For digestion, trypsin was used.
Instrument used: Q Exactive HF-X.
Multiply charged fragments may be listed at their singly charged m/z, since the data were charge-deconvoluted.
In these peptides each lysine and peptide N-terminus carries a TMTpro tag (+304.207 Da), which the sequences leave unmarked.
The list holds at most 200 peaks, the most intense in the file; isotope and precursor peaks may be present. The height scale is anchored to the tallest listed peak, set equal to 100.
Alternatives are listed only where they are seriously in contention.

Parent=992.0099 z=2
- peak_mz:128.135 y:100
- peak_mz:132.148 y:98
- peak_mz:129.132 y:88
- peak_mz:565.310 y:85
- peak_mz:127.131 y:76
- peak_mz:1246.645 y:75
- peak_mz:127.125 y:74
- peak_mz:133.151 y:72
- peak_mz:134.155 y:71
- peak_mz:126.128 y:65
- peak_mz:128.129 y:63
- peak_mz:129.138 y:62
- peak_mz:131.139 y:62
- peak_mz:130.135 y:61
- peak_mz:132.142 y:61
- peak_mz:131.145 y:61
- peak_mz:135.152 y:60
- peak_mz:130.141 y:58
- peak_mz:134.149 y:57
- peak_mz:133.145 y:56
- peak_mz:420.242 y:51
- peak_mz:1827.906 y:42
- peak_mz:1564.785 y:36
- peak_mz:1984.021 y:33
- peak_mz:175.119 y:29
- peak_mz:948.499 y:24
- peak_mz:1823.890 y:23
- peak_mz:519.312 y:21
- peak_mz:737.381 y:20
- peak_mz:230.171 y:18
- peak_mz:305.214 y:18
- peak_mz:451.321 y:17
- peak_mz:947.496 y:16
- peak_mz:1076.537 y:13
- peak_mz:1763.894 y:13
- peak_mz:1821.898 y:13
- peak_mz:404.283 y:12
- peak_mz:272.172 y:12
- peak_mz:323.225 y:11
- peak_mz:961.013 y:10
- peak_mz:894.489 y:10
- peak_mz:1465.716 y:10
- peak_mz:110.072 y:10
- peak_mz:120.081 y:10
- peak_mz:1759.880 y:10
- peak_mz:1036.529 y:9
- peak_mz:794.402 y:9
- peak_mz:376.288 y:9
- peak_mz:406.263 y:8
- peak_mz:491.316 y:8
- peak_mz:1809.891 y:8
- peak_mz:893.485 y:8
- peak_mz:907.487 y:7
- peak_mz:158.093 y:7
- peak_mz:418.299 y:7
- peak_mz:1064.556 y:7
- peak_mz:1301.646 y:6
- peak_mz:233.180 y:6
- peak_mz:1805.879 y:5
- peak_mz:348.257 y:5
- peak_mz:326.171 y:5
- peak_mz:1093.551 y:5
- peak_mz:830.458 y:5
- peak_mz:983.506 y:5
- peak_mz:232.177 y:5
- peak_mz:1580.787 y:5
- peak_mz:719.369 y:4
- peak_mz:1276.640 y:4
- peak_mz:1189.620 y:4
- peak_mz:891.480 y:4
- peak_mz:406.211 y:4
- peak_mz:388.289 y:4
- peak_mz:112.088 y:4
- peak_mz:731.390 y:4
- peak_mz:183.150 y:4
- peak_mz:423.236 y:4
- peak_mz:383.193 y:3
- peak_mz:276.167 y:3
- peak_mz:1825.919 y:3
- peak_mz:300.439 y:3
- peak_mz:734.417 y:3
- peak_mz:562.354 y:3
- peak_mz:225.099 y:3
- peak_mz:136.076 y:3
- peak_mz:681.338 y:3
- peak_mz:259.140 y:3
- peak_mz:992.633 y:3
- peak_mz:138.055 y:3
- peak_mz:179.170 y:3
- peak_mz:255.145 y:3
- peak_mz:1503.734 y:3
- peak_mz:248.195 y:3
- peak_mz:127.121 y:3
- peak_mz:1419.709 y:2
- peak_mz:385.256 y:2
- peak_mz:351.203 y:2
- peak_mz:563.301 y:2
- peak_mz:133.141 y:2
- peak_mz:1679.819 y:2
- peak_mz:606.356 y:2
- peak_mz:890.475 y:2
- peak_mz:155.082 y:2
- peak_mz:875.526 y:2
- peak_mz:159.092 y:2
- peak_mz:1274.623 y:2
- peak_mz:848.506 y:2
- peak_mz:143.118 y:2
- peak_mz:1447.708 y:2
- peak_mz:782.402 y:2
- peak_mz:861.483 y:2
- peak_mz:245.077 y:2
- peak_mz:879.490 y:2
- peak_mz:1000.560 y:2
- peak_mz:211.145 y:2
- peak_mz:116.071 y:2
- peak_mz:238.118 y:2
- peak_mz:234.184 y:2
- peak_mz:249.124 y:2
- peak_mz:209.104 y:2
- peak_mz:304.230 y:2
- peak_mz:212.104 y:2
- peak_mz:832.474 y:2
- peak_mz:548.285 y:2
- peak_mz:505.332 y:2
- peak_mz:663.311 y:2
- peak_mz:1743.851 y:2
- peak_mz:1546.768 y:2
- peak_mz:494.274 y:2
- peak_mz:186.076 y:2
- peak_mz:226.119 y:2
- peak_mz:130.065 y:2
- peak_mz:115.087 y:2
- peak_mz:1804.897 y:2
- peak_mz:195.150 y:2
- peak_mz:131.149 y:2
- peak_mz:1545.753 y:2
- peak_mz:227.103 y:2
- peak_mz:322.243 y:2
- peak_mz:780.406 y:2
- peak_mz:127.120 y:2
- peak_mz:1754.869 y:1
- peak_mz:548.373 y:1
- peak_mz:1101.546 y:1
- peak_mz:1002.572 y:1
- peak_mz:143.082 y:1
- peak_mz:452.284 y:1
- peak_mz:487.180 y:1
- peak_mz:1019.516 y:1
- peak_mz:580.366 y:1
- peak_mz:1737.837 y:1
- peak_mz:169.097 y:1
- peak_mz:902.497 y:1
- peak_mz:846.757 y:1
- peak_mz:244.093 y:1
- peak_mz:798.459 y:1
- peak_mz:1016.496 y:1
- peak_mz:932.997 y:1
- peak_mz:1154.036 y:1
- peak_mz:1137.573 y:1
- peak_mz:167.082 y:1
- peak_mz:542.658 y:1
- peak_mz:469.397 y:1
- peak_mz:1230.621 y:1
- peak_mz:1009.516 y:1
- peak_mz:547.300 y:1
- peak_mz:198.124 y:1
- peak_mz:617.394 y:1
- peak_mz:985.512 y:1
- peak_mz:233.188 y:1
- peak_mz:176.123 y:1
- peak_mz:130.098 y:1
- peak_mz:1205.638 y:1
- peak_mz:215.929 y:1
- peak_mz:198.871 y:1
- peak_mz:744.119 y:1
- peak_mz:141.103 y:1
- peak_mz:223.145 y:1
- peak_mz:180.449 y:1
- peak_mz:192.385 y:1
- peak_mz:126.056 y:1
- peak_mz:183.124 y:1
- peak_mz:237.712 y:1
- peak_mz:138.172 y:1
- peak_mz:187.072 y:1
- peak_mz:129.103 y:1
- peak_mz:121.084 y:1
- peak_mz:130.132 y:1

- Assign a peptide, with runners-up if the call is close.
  {"DVW(diox)GIEGPIDAAFTR": "probable, 90%"}

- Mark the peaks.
  immonium R-NH3 = 112.088, internal AA-CO = 115.087, immonium F = 120.081, immonium F isotope = 121.084, reporter = 126.128, reporter = 127.120, reporter = 127.121, reporter = 127.125, reporter = 127.131, reporter = 128.129, reporter = 128.135, reporter = 129.132, reporter = 129.138, reporter = 130.132, reporter = 130.135, reporter = 130.141, reporter = 131.139, reporter = 131.145, reporter = 131.149, reporter = 132.142, reporter = 132.148, reporter = 133.141, reporter = 133.145, reporter = 133.151, reporter = 134.149, reporter = 134.155, reporter = 135.152, internal AA = 143.082, internal GP = 155.082, y1-NH3 = 158.093, immonium W = 159.092, y1 = 175.119, y1 isotope = 176.123, internal PI-CO = 183.150, internal EG = 187.072, internal PI = 211.145, internal FT = 249.124, y2-NH3 = 259.140, y2 = 276.167, cleaved tag = 305.214, internal PID = 326.171, internal GPID = 383.193, y3-NH3 = 406.211, b1 = 420.242, y3 = 423.236, a2 = 491.316, y4 = 494.274, b2 = 519.312, y5-H2O = 547.300, y5-NH3 = 548.285, y5 = 565.310, y6-NH3 = 663.311, b3-H2O = 719.369, b3 = 737.381, y14++ = 782.402, b4 = 794.402, a5 = 879.490, y8 = 890.475, b5 = 907.487, y9 = 947.496, p-NH3++ = 983.506, b6 = 1036.529, y10 = 1076.537, b7 = 1093.551, y11 = 1189.620, y12 = 1246.645, y14-NH3 = 1546.768